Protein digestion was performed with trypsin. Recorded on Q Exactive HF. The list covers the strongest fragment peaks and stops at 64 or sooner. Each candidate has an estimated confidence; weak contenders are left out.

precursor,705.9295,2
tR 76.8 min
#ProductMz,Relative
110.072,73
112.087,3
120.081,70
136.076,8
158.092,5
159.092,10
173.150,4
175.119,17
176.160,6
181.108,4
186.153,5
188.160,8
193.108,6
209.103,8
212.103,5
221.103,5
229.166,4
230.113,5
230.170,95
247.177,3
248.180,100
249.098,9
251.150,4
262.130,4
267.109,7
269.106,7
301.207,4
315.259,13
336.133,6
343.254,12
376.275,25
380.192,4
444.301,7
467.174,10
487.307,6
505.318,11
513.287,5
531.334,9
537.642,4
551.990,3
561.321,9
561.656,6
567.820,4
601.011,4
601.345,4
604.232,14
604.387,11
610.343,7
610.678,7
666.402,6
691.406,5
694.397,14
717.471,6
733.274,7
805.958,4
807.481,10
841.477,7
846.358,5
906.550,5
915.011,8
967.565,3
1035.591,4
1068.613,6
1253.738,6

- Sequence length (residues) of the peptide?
  Residue count: 8.

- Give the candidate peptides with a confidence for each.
  [TMT6plex]-ITSYIVEK[TMT6plex], probability 0.99

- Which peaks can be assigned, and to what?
  136.076 immonium Y, 230.170 tag ion, 315.259 a1, 343.254 b1, 376.275 y1, 444.301 b2, 487.307 y2-H2O, 505.318 y2, 531.334 b3, 604.387 y3, 666.402 a4, 694.397 b4, 717.471 y4, 807.481 b5, 906.550 b6, 967.565 y6, 1035.591 b7, 1068.613 y7

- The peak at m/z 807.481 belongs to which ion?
  m/z 807.481 is labelled b5, which refers to the first 5 residues (ITSYI), charge 1+.

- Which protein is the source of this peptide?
  Titin (TTN, A0A5F5PKC5), residues 22278 to 22285.

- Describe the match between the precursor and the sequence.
  Theory gives m/z 705.9341; the error is then -6.5 ppm.

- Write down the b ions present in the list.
  b1, b2, b3, b4, b5, b6 and b7.